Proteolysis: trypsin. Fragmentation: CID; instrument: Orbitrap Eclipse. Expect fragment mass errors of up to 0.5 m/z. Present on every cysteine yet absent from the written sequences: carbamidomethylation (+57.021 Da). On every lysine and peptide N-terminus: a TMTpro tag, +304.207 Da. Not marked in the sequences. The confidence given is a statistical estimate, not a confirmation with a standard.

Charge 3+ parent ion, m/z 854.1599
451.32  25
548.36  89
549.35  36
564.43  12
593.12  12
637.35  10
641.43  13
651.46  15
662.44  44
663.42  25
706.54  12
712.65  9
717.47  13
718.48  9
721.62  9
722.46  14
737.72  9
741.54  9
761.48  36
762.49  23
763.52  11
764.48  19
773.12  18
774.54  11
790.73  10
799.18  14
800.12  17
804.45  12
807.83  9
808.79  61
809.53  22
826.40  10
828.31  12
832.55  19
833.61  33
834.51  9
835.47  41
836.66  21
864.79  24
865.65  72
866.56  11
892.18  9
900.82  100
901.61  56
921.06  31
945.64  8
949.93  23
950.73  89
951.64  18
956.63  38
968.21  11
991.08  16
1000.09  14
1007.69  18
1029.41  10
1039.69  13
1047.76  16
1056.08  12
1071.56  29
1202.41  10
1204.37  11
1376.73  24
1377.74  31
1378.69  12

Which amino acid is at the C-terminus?
K = lysine.

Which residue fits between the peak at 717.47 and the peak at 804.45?
The gap is 86.98, which matches serine (S), residue mass 87.03.

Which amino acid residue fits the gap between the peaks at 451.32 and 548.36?
The difference is 97.04, which corresponds to proline (P), residue mass 97.05.

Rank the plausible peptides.
WLISTDLDQPAAIAVNPK
Confidence: 99%

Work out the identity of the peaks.
451.32 y1, 548.36 y2, 549.35 y2 M+1, 593.12 y9^2, 662.44 y3, 663.42 y3 M+1, 717.47 b3, 737.72 b10^2, 761.48 y4, 762.49 y4 M+1, 773.12 b11^2, 804.45 b4, 808.79 b12^2, 832.55 y5, 900.82 b14^2, 945.64 y6, 949.93 b15^2, 1376.73 b9

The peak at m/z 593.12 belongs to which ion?
The peak at m/z 593.12 belongs to y9^2, i.e. the last 9 residues (PAAIAVNPK), charge 2+.

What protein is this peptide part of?
Low-density lipoprotein receptor-related protein 2 (LRP2, P98164), residues 4178 to 4195.

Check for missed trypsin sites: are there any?
It has none.